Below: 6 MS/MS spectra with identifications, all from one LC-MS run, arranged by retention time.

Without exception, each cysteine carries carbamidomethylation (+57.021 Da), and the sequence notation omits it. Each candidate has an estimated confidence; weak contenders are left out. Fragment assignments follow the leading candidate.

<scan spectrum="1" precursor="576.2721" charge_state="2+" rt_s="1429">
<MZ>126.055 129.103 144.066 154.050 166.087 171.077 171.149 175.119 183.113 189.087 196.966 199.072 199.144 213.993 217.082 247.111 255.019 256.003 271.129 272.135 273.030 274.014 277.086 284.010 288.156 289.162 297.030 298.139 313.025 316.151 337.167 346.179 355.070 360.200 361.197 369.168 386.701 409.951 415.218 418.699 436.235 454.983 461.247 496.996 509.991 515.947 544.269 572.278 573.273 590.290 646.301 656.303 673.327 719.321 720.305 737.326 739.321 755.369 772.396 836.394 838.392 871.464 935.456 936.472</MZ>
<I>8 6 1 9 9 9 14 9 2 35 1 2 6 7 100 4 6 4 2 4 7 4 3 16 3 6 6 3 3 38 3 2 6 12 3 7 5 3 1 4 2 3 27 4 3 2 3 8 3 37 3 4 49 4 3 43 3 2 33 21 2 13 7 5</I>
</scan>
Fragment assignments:
175.119: y1 +R
289.162: y2 +N
360.200: y3 +A
461.247: y4 +T
590.290: y5 +E
737.326: y6 +M[Oxidation]
369.168: y6++
836.394: y7 +V
418.699: y7++
935.456: y8 +V
217.082: b2 +SE
316.151: b3 +V
415.218: b4 +V
272.135: y2-NH3
572.278: y5-H2O
673.327: y6-CH4SO
719.321: y6-H2O
720.305: y6-NH3
337.167: y6-CH4SO++
772.396: y7-CH4SO
386.701: y7-CH4SO++
871.464: y8-CH4SO
199.072: b2-H2O
298.139: b3-H2O
189.087: a2
288.156: a3
171.149: VV-CO internal
199.144: VV internal
247.111: VM[Oxidation] internal
277.086: M[Oxidation]E internal
346.179: VVM[Oxidation] internal
Proposed sequence: SEVVM[Oxidation]ETANR 99%

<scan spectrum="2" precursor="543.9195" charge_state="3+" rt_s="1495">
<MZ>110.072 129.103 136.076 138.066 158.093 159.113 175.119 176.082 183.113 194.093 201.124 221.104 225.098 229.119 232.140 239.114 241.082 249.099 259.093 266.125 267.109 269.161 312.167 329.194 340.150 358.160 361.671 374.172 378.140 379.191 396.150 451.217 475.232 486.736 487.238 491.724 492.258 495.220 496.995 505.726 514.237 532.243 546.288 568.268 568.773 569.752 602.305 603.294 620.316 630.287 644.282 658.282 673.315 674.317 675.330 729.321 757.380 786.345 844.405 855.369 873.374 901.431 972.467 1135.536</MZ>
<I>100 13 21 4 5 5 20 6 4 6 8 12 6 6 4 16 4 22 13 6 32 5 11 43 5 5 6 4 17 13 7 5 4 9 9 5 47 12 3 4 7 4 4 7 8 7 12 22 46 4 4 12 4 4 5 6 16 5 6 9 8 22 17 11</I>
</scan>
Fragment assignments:
175.119: y1 +R
232.140: y2 +G
329.194: y3 +P
492.258: y4 +Y
620.316: y5 +Q
757.380: y6 +H
379.191: y6++
844.405: y7 +S
901.431: y8 +G
451.217: y8++
972.467: y9 +A
486.736: y9++
1135.536: y10 +Y
568.268: y10++
267.109: b2 +HE
396.150: b3 +E
495.220: b4 +V
658.282: b5 +Y
729.321: b6 +A
786.345: b7 +G
873.374: b8 +S
505.726: b9++ +H
569.752: b10++ +Q
158.093: y1-NH3
312.167: y3-NH3
475.232: y4-NH3
603.294: y5-NH3
673.315: y12-H2O++
249.099: b2-H2O
378.140: b3-H2O
855.369: b8-H2O
239.114: a2
630.287: a5
201.124: EV-CO internal
225.098: SH internal
229.119: EV internal
241.082: EE-H2O internal
259.093: EE internal
266.125: HQ internal
340.150: EEV-H2O internal
358.160: EEV internal
110.072: imm. H
136.076: imm. Y
487.238: y9++ iso1
568.773: y10++ iso1
Proposed sequence: HEEVYAGSHQYPGR 99%

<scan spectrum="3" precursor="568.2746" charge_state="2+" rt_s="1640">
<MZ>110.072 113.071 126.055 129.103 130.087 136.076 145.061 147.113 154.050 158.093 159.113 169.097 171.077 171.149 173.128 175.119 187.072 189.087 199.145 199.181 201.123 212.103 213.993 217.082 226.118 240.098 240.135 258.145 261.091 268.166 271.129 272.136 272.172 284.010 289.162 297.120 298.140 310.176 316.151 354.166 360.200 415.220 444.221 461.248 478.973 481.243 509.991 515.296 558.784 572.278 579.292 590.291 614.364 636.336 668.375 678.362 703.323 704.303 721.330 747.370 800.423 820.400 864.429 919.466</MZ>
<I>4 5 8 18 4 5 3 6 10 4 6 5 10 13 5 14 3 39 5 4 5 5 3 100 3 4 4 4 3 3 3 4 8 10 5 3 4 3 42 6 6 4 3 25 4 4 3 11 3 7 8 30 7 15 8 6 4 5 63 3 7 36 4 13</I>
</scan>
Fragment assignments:
175.119: y1 +R
289.162: y2 +N
360.200: y3 +A
461.248: y4 +T
590.291: y5 +E
721.330: y6 +M
820.400: y7 +V
919.466: y8 +V
217.082: b2 +SE
316.151: b3 +V
415.220: b4 +V
158.093: y1-NH3
272.136: y2-NH3
444.221: y4-NH3
572.278: y5-H2O
703.323: y6-H2O
704.303: y6-NH3
298.140: b3-H2O
189.087: a2
171.149: VV-CO internal
199.145: VV internal
261.091: ME internal
Proposed sequence: SEVVMETANR 99%

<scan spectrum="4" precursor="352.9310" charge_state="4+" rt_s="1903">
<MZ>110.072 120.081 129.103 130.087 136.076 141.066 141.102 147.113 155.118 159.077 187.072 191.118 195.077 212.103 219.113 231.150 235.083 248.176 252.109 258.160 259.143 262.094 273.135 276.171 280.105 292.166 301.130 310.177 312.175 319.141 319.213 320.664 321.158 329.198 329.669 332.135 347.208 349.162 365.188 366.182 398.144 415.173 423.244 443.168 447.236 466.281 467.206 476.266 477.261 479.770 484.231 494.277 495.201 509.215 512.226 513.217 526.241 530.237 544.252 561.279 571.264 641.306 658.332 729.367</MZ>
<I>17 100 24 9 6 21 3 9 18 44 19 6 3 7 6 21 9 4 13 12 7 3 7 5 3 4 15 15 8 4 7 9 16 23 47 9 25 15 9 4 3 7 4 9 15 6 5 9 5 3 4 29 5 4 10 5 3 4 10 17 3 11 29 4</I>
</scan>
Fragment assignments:
147.113: y1 +K
310.177: y2 +Y
447.236: y3 +H
561.279: y4 +N
658.332: y5 +P
329.669: y5++
729.367: y6 +A
365.188: y6++
276.171: b2 +KF
347.208: b3 +A
494.277: b4 +F
129.103: y1-H2O
130.087: y1-NH3
292.166: y2-H2O
544.252: y4-NH3
641.306: y5-NH3
321.158: y5-NH3++
258.160: b2-H2O
259.143: b2-NH3
329.198: b3-H2O
476.266: b4-H2O
248.176: a2
319.213: a3
466.281: a4
159.077: AD-CO internal
187.072: AD internal
191.118: FA-CO internal
212.103: PN internal
219.113: FA internal
252.109: NH internal
273.135: HY-CO internal
301.130: HY internal
349.162: PNH internal
366.182: FAF internal
415.173: NHY internal
512.226: PNHY internal
110.072: imm. H
120.081: imm. F
136.076: imm. Y
Proposed sequence: KFAFADAPNHYK 99%

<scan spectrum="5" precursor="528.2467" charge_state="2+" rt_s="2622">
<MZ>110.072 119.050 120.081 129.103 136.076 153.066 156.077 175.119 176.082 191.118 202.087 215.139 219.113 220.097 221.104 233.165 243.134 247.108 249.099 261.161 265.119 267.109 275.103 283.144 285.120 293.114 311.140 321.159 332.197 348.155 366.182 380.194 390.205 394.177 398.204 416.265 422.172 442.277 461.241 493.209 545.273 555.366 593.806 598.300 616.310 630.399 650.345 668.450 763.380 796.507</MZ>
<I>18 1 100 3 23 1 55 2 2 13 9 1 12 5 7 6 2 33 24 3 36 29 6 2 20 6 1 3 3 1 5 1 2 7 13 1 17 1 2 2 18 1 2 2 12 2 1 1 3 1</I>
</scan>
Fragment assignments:
156.077: y1 +H
285.120: y2 +E
398.204: y3 +I
545.273: y4 +F
616.310: y5 +A
763.380: y6 +F
293.114: b2 +EY
267.109: y2-H2O
380.194: y3-H2O
598.300: y5-H2O
275.103: b2-H2O
422.172: b3-H2O
493.209: b4-H2O
265.119: a2
191.118: FA-CO internal
215.139: IE-CO internal
219.113: FA internal
233.165: FI-CO internal
243.134: IE internal
261.161: FI internal
283.144: YF-CO internal
311.140: YF internal
332.197: AFI internal
366.182: FAF internal
390.205: FIE internal
461.241: AFIE internal
110.072: imm. H
120.081: imm. F
136.076: imm. Y
Proposed sequence: EYFAFIEH 99%

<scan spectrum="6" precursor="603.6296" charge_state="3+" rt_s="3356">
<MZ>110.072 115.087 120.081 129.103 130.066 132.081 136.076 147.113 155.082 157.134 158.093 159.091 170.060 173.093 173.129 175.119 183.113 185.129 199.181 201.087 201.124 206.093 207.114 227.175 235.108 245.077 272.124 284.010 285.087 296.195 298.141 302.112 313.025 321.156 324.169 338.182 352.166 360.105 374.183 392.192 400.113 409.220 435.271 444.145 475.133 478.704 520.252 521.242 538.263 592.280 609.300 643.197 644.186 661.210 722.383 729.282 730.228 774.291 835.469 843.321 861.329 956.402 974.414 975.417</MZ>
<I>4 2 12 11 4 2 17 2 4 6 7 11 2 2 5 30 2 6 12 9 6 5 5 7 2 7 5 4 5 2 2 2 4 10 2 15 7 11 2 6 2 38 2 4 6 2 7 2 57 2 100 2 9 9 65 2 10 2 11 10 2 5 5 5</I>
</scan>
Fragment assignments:
175.119: y1 +R
338.182: y2 +Y
409.220: y3 +A
538.263: y4 +E
609.300: y5 +A
722.383: y6 +L
835.469: y7 +L
302.112: b2 +WD
661.210: b5 +DED
774.291: b6 +I
861.329: b7 +S
974.414: b8 +L
158.093: y1-NH3
321.156: y2-NH3
392.192: y3-NH3
520.252: y4-H2O
521.242: y4-NH3
592.280: y5-NH3
643.197: b5-H2O
843.321: b7-H2O
956.402: b8-H2O
157.134: LA-CO internal
173.093: AE-CO internal
173.129: IS-CO internal
183.113: IS-H2O internal
185.129: LA internal
199.181: LL-CO internal
201.087: AE internal
201.124: IS internal
207.114: AY-CO internal
227.175: LL internal
235.108: AY internal
245.077: DE internal
272.124: AEA internal
360.105: DDE internal
475.133: DDED internal
136.076: imm. Y
159.091: imm. W
975.417: b8 iso1
Proposed sequence: WDDEDISLLLAEAYR 99%

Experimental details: The sample derives from Homo sapiens. Precursors were fragmented using HCD.